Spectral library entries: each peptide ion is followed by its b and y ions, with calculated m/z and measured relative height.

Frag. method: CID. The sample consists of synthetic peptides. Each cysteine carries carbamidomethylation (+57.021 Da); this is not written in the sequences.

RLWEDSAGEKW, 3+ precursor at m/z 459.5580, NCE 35
Peak: 167.100 / 2 [y2^2+]
Peak: 205.097 / 133 [y1]
Peak: 260.132 / 75 [y4^2+]
Peak: 270.192 / 39 [b2]
Peak: 293.161 / 20 [b4^2+]
Peak: 295.650 / 109 [y5^2+]
Peak: 333.192 / 37 [y2]
Peak: 339.166 / 75 [y6^2+]
Peak: 350.674 / 31 [b5^2+]
Peak: 394.190 / 163 [b6^2+]
Peak: 396.680 / 38 [y7^2+]
Peak: 429.709 / 235 [b7^2+]
Peak: 456.272 / 8 [b3]
Peak: 462.235 / 7 [y3]
Peak: 519.256 / 999 [y4]
Peak: 522.741 / 37 [b9^2+]
Peak: 554.241 / 17 [y9^2+]
Peak: 585.314 / 130 [b4]
Peak: 586.788 / 251 [b10^2+]
Peak: 590.293 / 113 [y5]
Peak: 610.783 / 14 [y10^2+]
Peak: 677.325 / 25 [y6]
Peak: 700.341 / 48 [b5]
Peak: 787.373 / 83 [b6]
Peak: 792.352 / 5 [y7]
Peak: 858.410 / 12 [b7]
Peak: 915.432 / 1 [b8]
Peak: 921.395 / 1 [y8]
Peak: 1044.474 / 16 [b9]

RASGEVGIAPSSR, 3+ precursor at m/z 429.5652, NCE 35
Peak: 158.092 / 1 [b3^2+]
Peak: 175.095 / 2 [y3^2+]
Peak: 175.119 / 2 [y1]
Peak: 223.622 / 97 [y4^2+]
Peak: 228.146 / 1 [b2]
Peak: 251.124 / 1 [b5^2+]
Peak: 259.140 / 92 [y5^2+]
Peak: 262.151 / 3 [y2]
Peak: 300.659 / 11 [b6^2+]
Peak: 315.682 / 31 [y6^2+]
Peak: 329.169 / 58 [b7^2+]
Peak: 344.193 / 67 [y7^2+]
Peak: 349.183 / 21 [y3]
Peak: 385.711 / 306 [b8^2+]
Peak: 393.727 / 18 [y8^2+]
Peak: 421.230 / 999 [b9^2+]
Peak: 446.236 / 629 [y4]
Peak: 458.248 / 1 [y9^2+]
Peak: 469.756 / 3 [b10^2+]
Peak: 501.242 / 28 [b5]
Peak: 513.272 / 4 [b11^2+]
Peak: 517.273 / 215 [y5]
Peak: 556.788 / 2 [b12^2+]
Peak: 600.310 / 51 [b6]
Peak: 630.357 / 21 [y6]
Peak: 657.331 / 105 [b7]
Peak: 687.378 / 22 [y7]
Peak: 770.416 / 75 [b8]
Peak: 841.453 / 31 [b9]

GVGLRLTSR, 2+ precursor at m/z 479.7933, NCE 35
Peak: 157.097 / 390 [b2]
Peak: 175.119 / 999 [y1]
Peak: 214.119 / 367 [b3]
Peak: 242.156 / 9 [b5^2+]
Peak: 262.151 / 440 [y2]
Peak: 298.698 / 30 [b6^2+]
Peak: 316.696 / 97 [y5^2+]
Peak: 327.203 / 135 [b4]
Peak: 349.221 / 20 [b7^2+]
Peak: 363.199 / 630 [y3]
Peak: 373.238 / 173 [y6^2+]
Peak: 401.748 / 480 [y7^2+]
Peak: 476.283 / 57 [y4]
Peak: 483.304 / 96 [b5]
Peak: 596.388 / 201 [b6]
Peak: 632.384 / 61 [y5]
Peak: 697.436 / 471 [b7]
Peak: 745.468 / 19 [y6]
Peak: 784.468 / 936 [b8]
Peak: 802.489 / 903 [y7]
Peak: 901.558 / 4 [y8]

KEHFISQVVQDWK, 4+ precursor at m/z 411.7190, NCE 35
Peak: 129.576 / 4 [b2^2+]
Peak: 132.406 / 1 [b3^3+]
Peak: 147.113 / 4 [y1]
Peak: 167.100 / 1 [y2^2+]
Peak: 181.429 / 1 [b4^3+]
Peak: 198.106 / 1 [b3^2+]
Peak: 219.124 / 1 [b5^3+]
Peak: 224.613 / 1 [y3^2+]
Peak: 248.134 / 1 [b6^3+]
Peak: 258.145 / 1 [b2]
Peak: 271.640 / 2 [b4^2+]
Peak: 290.820 / 4 [b7^3+]
Peak: 328.182 / 3 [b5^2+]
Peak: 333.192 / 34 [y2]
Peak: 338.177 / 64 [y5^2+]
Peak: 371.698 / 11 [b6^2+]
Peak: 387.711 / 8 [y6^2+]
Peak: 395.204 / 10 [b3]
Peak: 448.219 / 73 [y3]
Peak: 451.740 / 2 [y7^2+]
Peak: 495.256 / 4 [y8^2+]
Peak: 534.795 / 102 [b9^2+]
Peak: 542.272 / 2 [b4]
Peak: 551.798 / 2 [y9^2+]
Peak: 576.278 / 999 [y4]
Peak: 598.825 / 17 [b10^2+]
Peak: 625.332 / 1 [y10^2+]
Peak: 655.356 / 4 [b5]
Peak: 656.338 / 9 [b11^2+]
Peak: 675.346 / 66 [y5]
Peak: 742.388 / 1 [b6]
Peak: 749.378 / 1 [b12^2+]
Peak: 758.383 / 1 [y12^2+]
Peak: 774.414 / 1 [y6]
Peak: 870.447 / 2 [b7]
Peak: 969.515 / 1 [b8]
Peak: 1068.584 / 1 [b9]

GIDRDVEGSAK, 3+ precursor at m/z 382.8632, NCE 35
Peak: 147.113 / 7 [y1]
Peak: 153.095 / 1 [y3^2+]
Peak: 171.113 / 73 [b2]
Peak: 181.605 / 2 [y4^2+]
Peak: 218.150 / 3 [y2]
Peak: 221.624 / 1 [b4^2+]
Peak: 246.127 / 13 [y5^2+]
Peak: 279.138 / 7 [b5^2+]
Peak: 286.140 / 4 [b3]
Peak: 295.661 / 14 [y6^2+]
Peak: 305.182 / 19 [y3]
Peak: 328.672 / 93 [b6^2+]
Peak: 353.174 / 3 [y7^2+]
Peak: 362.203 / 150 [y4]
Peak: 393.193 / 51 [b7^2+]
Peak: 421.704 / 8 [b8^2+]
Peak: 431.225 / 19 [y8^2+]
Peak: 442.241 / 13 [b4]
Peak: 488.738 / 999 [y9^2+]
Peak: 491.246 / 159 [y5]
Peak: 545.280 / 2 [y10^2+]
Peak: 557.268 / 14 [b5]
Peak: 590.314 / 4 [y6]
Peak: 656.336 / 28 [b6]
Peak: 705.341 / 1 [y7]
Peak: 785.379 / 1 [b7]
Peak: 842.400 / 1 [b8]
Peak: 929.432 / 1 [b9]

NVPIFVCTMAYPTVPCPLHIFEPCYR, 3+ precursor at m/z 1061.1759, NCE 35
Peak: 298.136 / 1 [y4^2+]
Peak: 311.171 / 11 [b3]
Peak: 338.182 / 8 [y2]
Peak: 424.255 / 24 [b4]
Peak: 436.192 / 9 [y6^2+]
Peak: 498.213 / 9 [y3]
Peak: 561.263 / 24 [y8^2+]
Peak: 571.324 / 53 [b5]
Peak: 595.266 / 61 [y4]
Peak: 666.332 / 45 [y10^2+]
Peak: 670.392 / 42 [b6]
Peak: 724.308 / 24 [y5]
Peak: 746.347 / 25 [y11^2+]
Peak: 794.874 / 361 [y12^2+]
Peak: 830.423 / 28 [b7]
Peak: 844.408 / 69 [y13^2+]
Peak: 871.377 / 87 [y6]
Peak: 894.932 / 20 [y14^2+]
Peak: 931.471 / 64 [b8]
Peak: 943.458 / 999 [y15^2+]
Peak: 984.461 / 140 [y7]
Peak: 1024.990 / 174 [y16^2+]
Peak: 1060.508 / 3 [y17^2+]
Peak: 1099.533 / 17 [b19^2+]
Peak: 1121.520 / 86 [y8]
Peak: 1126.028 / 90 [y18^2+]
Peak: 1133.548 / 74 [b10]
Peak: 1156.075 / 21 [b20^2+]
Peak: 1176.552 / 160 [y19^2+]
Peak: 1229.610 / 24 [b21^2+]
Peak: 1234.604 / 32 [y9]
Peak: 1256.568 / 373 [y20^2+]
Peak: 1296.612 / 180 [b11]
Peak: 1306.102 / 200 [y21^2+]
Peak: 1331.656 / 29 [y10]
Peak: 1342.657 / 19 [b23^2+]
Peak: 1379.636 / 195 [y22^2+]
Peak: 1393.664 / 24 [b12]
Peak: 1422.673 / 27 [b24^2+]
Peak: 1436.178 / 28 [y23^2+]
Peak: 1491.687 / 17 [y11]
Peak: 1494.712 / 17 [b13]
Peak: 1588.740 / 46 [y12]
Peak: 1593.780 / 44 [b14]
Peak: 1687.808 / 6 [y13]
Peak: 1690.833 / 3 [b15]
Peak: 1788.856 / 2 [y14]
Peak: 1850.864 / 22 [b16]
Peak: 1885.909 / 5 [y15]
Peak: 1947.917 / 6 [b17]

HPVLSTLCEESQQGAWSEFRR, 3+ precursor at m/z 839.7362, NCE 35
Peak: 235.119 / 12 [b2]
Peak: 304.169 / 2 [y4^2+]
Peak: 318.179 / 8 [b6^2+]
Peak: 331.220 / 3 [y2]
Peak: 334.187 / 7 [b3]
Peak: 347.685 / 8 [y5^2+]
Peak: 440.725 / 7 [y6^2+]
Peak: 447.271 / 11 [b4]
Peak: 476.243 / 9 [y7^2+]
Peak: 478.288 / 35 [y3]
Peak: 504.754 / 22 [y8^2+]
Peak: 519.258 / 11 [b9^2+]
Peak: 534.303 / 6 [b5]
Peak: 607.331 / 8 [y4]
Peak: 627.295 / 5 [b11^2+]
Peak: 632.813 / 11 [y10^2+]
Peak: 635.351 / 19 [b6]
Peak: 676.329 / 202 [y11^2+]
Peak: 691.324 / 49 [b12^2+]
Peak: 694.363 / 30 [y5]
Peak: 740.850 / 84 [y12^2+]
Peak: 748.435 / 25 [b7]
Peak: 755.354 / 24 [b13^2+]
Peak: 783.865 / 37 [b14^2+]
Peak: 805.371 / 43 [y13^2+]
Peak: 819.383 / 102 [b15^2+]
Peak: 880.442 / 14 [y6]
Peak: 885.387 / 67 [y14^2+]
Peak: 908.466 / 12 [b8]
Peak: 912.423 / 8 [b16^2+]
Peak: 941.929 / 22 [y15^2+]
Peak: 951.480 / 11 [y7]
Peak: 955.939 / 6 [b17^2+]
Peak: 992.453 / 100 [y16^2+]
Peak: 1008.501 / 13 [y8]
Peak: 1020.460 / 36 [b18^2+]
Peak: 1035.969 / 246 [y17^2+]
Peak: 1092.511 / 999 [y18^2+]
Peak: 1136.560 / 6 [y9]
Peak: 1142.045 / 730 [y19^2+]
Peak: 1166.551 / 12 [b10]
Peak: 1172.045 / 17 [b20^2+]
Peak: 1190.571 / 475 [y20^2+]
Peak: 1253.583 / 7 [b11]
Peak: 1264.618 / 7 [y10]
Peak: 1351.650 / 4 [y11]
Peak: 1381.642 / 10 [b12]
Peak: 1480.693 / 3 [y12]
Peak: 1509.700 / 3 [b13]
Peak: 1566.722 / 1 [b14]
Peak: 1637.759 / 1 [b15]

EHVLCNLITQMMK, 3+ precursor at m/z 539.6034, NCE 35
Peak: 205.101 / 19 [y3^2+]
Peak: 240.134 / 26 [b4^2+]
Peak: 267.109 / 13 [b2]
Peak: 269.130 / 20 [y4^2+]
Peak: 278.153 / 44 [y2]
Peak: 319.654 / 44 [y5^2+]
Peak: 320.150 / 41 [b5^2+]
Peak: 366.177 / 28 [b3]
Peak: 376.196 / 127 [y6^2+]
Peak: 377.171 / 93 [b6^2+]
Peak: 409.194 / 58 [y3]
Peak: 432.738 / 53 [y7^2+]
Peak: 433.713 / 936 [b7^2+]
Peak: 479.261 / 60 [b4]
Peak: 489.759 / 76 [y8^2+]
Peak: 490.255 / 999 [b8^2+]
Peak: 537.252 / 2 [y4]
Peak: 540.779 / 3 [b9^2+]
Peak: 604.808 / 44 [b10^2+]
Peak: 626.317 / 17 [y10^2+]
Peak: 638.300 / 846 [y5]
Peak: 639.292 / 256 [b5]
Peak: 670.328 / 143 [b11^2+]
Peak: 735.849 / 259 [b12^2+]
Peak: 744.380 / 57 [y12^2+]
Peak: 751.384 / 700 [y6]
Peak: 753.335 / 185 [b6]
Peak: 864.468 / 24 [y7]
Peak: 866.419 / 202 [b7]
Peak: 978.511 / 10 [y8]
Peak: 979.503 / 33 [b8]
Peak: 1208.609 / 1 [b10]

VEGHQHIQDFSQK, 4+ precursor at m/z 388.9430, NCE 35
Peak: 138.089 / 4 [y2^2+]
Peak: 147.113 / 34 [y1]
Peak: 181.605 / 15 [y3^2+]
Peak: 212.103 / 42 [b4^2+]
Peak: 229.118 / 50 [b2]
Peak: 230.110 / 15 [b6^3+]
Peak: 255.140 / 39 [y4^2+]
Peak: 275.171 / 24 [y2]
Peak: 276.132 / 15 [b5^2+]
Peak: 286.140 / 6 [b3]
Peak: 310.491 / 248 [b8^3+]
Peak: 312.653 / 10 [y5^2+]
Peak: 344.662 / 138 [b6^2+]
Peak: 348.833 / 437 [b9^3+]
Peak: 362.203 / 521 [y3]
Peak: 401.204 / 85 [b7^2+]
Peak: 423.199 / 53 [b4]
Peak: 423.211 / 53 [y10^3+]
Peak: 433.224 / 112 [y7^2+]
Peak: 442.218 / 532 [y11^3+]
Peak: 465.233 / 138 [b8^2+]
Peak: 469.553 / 23 [b12^3+]
Peak: 485.232 / 999 [y12^3+]
Peak: 509.272 / 119 [y4]
Peak: 522.747 / 623 [b9^2+]
Peak: 551.257 / 7 [b5]
Peak: 565.783 / 32 [y9^2+]
Peak: 596.281 / 90 [b10^2+]
Peak: 624.299 / 142 [y5]
Peak: 634.313 / 7 [y10^2+]
Peak: 639.797 / 31 [b11^2+]
Peak: 688.316 / 19 [b6]
Peak: 727.345 / 2 [y12^2+]
Peak: 752.357 / 15 [y6]
Peak: 801.400 / 9 [b7]
Peak: 865.441 / 1 [y7]

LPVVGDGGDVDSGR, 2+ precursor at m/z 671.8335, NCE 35
Peak: 211.144 / 53 [b2]
Peak: 232.140 / 6 [y2]
Peak: 310.213 / 165 [b3]
Peak: 319.172 / 193 [y3]
Peak: 353.162 / 15 [y7^2+]
Peak: 409.281 / 129 [b4]
Peak: 434.199 / 61 [y4]
Peak: 439.186 / 17 [y9^2+]
Peak: 466.302 / 50 [b5]
Peak: 517.231 / 32 [y11^2+]
Peak: 533.268 / 128 [y5]
Peak: 566.765 / 88 [y12^2+]
Peak: 581.329 / 150 [b6]
Peak: 615.291 / 688 [y13^2+]
Peak: 638.351 / 44 [b7]
Peak: 648.295 / 34 [y6]
Peak: 695.372 / 9 [b8]
Peak: 705.316 / 79 [y7]
Peak: 762.338 / 266 [y8]
Peak: 810.399 / 98 [b9]
Peak: 877.365 / 227 [y9]
Peak: 909.468 / 34 [b10]
Peak: 934.386 / 999 [y10]
Peak: 1024.495 / 191 [b11]
Peak: 1033.454 / 596 [y11]
Peak: 1111.527 / 9 [b12]
Peak: 1132.523 / 163 [y12]
Peak: 1168.548 / 12 [b13]
Peak: 1229.576 / 19 [y13]